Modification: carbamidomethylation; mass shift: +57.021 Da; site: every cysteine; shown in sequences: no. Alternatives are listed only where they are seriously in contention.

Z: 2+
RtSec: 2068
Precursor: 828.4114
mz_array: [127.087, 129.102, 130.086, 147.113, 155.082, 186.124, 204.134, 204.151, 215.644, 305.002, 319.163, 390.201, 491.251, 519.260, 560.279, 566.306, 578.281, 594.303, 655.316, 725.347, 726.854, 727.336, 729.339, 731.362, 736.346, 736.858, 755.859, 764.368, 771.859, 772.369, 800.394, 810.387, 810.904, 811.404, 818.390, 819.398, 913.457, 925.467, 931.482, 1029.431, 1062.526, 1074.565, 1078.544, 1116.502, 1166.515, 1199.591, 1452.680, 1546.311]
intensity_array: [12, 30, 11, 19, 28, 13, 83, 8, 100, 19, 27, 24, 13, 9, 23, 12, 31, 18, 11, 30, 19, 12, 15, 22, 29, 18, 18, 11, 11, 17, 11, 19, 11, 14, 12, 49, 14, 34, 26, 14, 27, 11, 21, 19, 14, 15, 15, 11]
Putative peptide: IASGQHHSIFSTADGK
Chance of being right: 99%
Mods: none
Theoretical neutral mass: 1654.8063 Da
Error: +1.2 ppm
Intensity explained: 62%
Bond coverage: 13 of 15
Measured neutral mass: 1654.808 Da
Marked peaks:
129.102  y1-H2O
130.086  y1-NH3
147.113  y1
186.124  y2-H2O
204.134  y2
319.163  y3
390.201  y4
491.251  y5
566.306  a6
578.281  y6
594.303  b6
655.316  y12-H2O^2
725.347  y7
726.854  b14^2
727.336  y14-H2O^2
731.362  b7
736.346  y14^2
771.859  y15^2
800.394  b8-H2O
818.390  b8
819.398  prec-H2O^2
913.457  b9-H2O
925.467  y9
931.482  b9
1062.526  y10
1078.544  b10
1199.591  y11
1452.680  b14

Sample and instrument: Protease used: trypsin. Instrument: Q Exactive HF-X (fragmentation by HCD).